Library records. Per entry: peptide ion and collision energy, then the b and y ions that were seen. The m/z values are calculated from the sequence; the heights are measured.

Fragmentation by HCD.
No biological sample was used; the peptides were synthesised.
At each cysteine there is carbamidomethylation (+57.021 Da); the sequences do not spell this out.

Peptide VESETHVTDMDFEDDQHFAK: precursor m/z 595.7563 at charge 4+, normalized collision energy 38
147.113 100 y1
183.113 26 y3 2+
218.150 32 y2
229.118 51 b2
249.126 22 y6 3+
365.218 34 y3
373.185 6 y6 2+
502.277 34 y4
568.754 8 y9 2+
630.336 21 y5
683.299 40 b6
745.363 23 y6
860.390 60 y7
989.432 40 y8
1136.501 9 y9
1251.528 7 y10

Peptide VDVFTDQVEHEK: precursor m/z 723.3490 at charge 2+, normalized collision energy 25
147.113 9 y1
215.103 31 b2
276.155 8 y2
314.171 58 b3
413.214 20 y3
461.239 8 b4
493.233 10 y8 2+
542.257 19 y4
562.287 6 b5
566.767 51 y9 2+
616.301 100 y10 2+
641.325 15 y5
673.815 31 y11 2+
677.314 6 b6
769.384 20 y6
805.373 6 b7
884.411 42 y7
904.441 7 b8
985.458 95 y8
1033.484 4 b9
1132.527 75 y9
1170.543 7 b10
1231.595 16 y10
1299.585 7 b11
1346.622 7 y11

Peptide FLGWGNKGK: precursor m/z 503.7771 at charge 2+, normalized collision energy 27
147.113 1 y1
204.134 3 y2
261.160 26 b2
318.181 8 b3
332.229 2 y3
345.190 2 y6 2+
373.701 20 y7 2+
402.214 1 b7 2+
430.243 20 y8 2+
446.272 2 y4
503.294 25 y5
561.282 1 b5
675.325 1 b6
689.373 10 y6
746.394 100 y7
803.420 1 b7
859.478 7 y8

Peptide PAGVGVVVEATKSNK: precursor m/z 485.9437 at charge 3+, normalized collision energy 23
147.113 8 y1
169.097 29 b2
324.687 7 y6 2+
325.187 6 b4
389.209 22 y7 2+
438.743 12 y8 2+
481.277 46 b6
566.322 43 y11 2+
577.330 19 y5
580.345 51 b7
644.367 100 y13 2+
648.367 25 y6
679.414 9 b8
679.886 78 y14 2+
777.410 52 y7
876.479 27 y8
975.547 9 y9

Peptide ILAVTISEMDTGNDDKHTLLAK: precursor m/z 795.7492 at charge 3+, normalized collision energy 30
147.113 48 y1
218.150 16 y2
227.175 95 b2
298.213 100 b3
331.234 19 y3
656.846 21 y12 2+
714.360 14 y13 2+
844.401 21 y15 2+
887.917 57 y16 2+
944.459 50 y17 2+
994.983 88 y18 2+
1044.518 29 y19 2+
1080.036 77 y20 2+
1136.578 23 y21 2+

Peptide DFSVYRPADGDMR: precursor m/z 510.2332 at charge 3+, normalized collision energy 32
175.119 5 y1
263.103 13 b2
297.121 1 y5 2+
306.159 80 y2
350.135 4 b3
381.166 2 y7 2+
421.186 1 y3
459.217 3 y8 2+
478.208 10 y4
540.748 34 y9 2+
590.282 22 y10 2+
593.235 1 y5
612.266 2 b5
612.270 2 b11 2+
633.798 100 y11 2+
664.272 1 y6
707.333 1 y12 2+
761.325 9 y7
768.367 1 b6
865.420 1 b7

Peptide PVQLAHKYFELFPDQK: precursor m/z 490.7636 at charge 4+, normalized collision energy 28
147.113 4 y1
197.128 9 b2
244.129 27 y4 2+
275.171 18 y2
317.663 7 y5 2+
325.187 8 b3
390.198 9 y3
405.217 2 b10 3+
438.271 3 b4
442.912 13 b11 3+
484.582 2 y11 3+
487.251 100 y4
491.934 8 b12 3+
542.801 4 b9 2+
607.322 25 b10 2+
634.320 16 y5
646.367 3 b6
663.864 37 b11 2+
737.398 4 b12 2+
747.404 4 y6

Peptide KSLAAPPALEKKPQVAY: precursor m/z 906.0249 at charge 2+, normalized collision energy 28
216.134 4 b2
329.218 5 b3
400.255 17 b4
471.293 100 b5
568.345 10 b6
577.298 25 y5
617.880 2 b12 2+
622.356 3 y11 2+
670.882 51 y12 2+
705.393 10 y6
706.401 4 y13 2+
730.435 7 b14 2+
736.435 4 b8
741.919 3 y14 2+
779.969 31 b15 2+
798.461 6 y15 2+
815.488 31 b16 2+
833.488 9 y7
841.977 7 y16 2+
849.519 6 b9
962.531 6 y8
978.562 5 b10
1075.615 3 y9
1106.657 5 b11
1146.652 2 y10
1234.752 17 b12
1243.704 11 y11
1340.757 72 y12
1411.794 8 y13
1482.832 2 y14

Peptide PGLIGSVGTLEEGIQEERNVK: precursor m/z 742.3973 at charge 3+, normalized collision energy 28
147.113 6 y1
155.081 25 b2
246.181 1 y2
258.666 1 y4 2+
268.166 50 b3
381.250 16 b4
438.271 4 b5
451.738 2 y7 2+
516.325 2 y4
525.303 3 b6
536.791 4 y9 2+
601.312 3 y10 2+
624.372 3 b7
645.368 2 y5
722.376 1 y12 2+
772.899 4 y13 2+
774.410 3 y6
782.441 1 b9
801.410 26 y14 2+
850.944 12 y15 2+
894.460 21 y16 2+
902.469 7 y7
922.971 100 y17 2+
979.513 45 y18 2+
1024.567 2 b11
1036.055 10 y19 2+
1040.039 2 b20 2+
1064.566 20 y20 2+
1072.575 3 y9
1201.617 2 y10
1210.631 3 b13
1330.660 2 y11

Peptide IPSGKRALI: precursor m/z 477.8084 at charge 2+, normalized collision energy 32
132.102 1 y1
211.144 3 b2
245.186 1 y2
298.176 1 b3
329.224 1 y6 2+
355.719 8 b7 2+
372.740 7 y7 2+
412.261 6 b8 2+
421.266 100 y8 2+
472.324 2 y4
600.419 1 y5
657.441 11 y6
710.431 2 b7
744.473 35 y7
823.515 1 b8
841.525 21 y8

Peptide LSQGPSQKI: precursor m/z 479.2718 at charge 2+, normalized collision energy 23
132.102 10 y1
201.123 43 b2
260.197 20 y2
286.674 2 y5 2+
315.184 1 y6 2+
329.182 10 b3
379.214 85 y7 2+
386.203 18 b4
388.255 5 y3
413.725 14 b8 2+
422.730 33 y8 2+
475.287 5 y4
483.256 1 b5
570.288 3 b6
572.340 37 y5
629.362 100 y6
698.347 11 b7
757.420 41 y7
826.442 14 b8
844.452 52 y8

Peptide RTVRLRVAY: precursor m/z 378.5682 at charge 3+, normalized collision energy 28
182.081 100 y1
253.118 25 y2
257.166 38 b4 2+
258.156 8 b2
313.708 2 b5 2+
357.224 12 b3
389.240 3 y6 2+
391.759 14 b6 2+
438.774 24 y7 2+
441.293 3 b7 2+
476.812 10 b8 2+
489.298 66 y8 2+
508.288 11 y4
621.372 29 y5
876.541 2 y7